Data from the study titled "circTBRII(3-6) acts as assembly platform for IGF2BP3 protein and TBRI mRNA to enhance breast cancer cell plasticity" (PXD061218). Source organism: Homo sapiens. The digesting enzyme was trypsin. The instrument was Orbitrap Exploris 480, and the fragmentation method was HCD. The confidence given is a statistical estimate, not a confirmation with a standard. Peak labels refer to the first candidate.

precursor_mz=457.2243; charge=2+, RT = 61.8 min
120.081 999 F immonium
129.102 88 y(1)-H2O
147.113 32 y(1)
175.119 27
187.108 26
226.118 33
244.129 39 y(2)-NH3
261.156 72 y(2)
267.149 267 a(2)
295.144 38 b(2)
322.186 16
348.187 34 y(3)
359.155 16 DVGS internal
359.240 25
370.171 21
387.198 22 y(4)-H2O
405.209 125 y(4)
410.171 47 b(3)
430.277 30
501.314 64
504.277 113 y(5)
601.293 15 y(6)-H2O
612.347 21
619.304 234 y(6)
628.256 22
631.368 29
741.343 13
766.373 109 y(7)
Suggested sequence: FFDVGSNK [99%]
Mods: none; Calculated monoisotopic mass: 912.4341 Da; Error: -0.1 ppm; Cleavages seen: 7 of 7; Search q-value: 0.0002; Species: Homo sapiens; Observed mass: 912.434 Da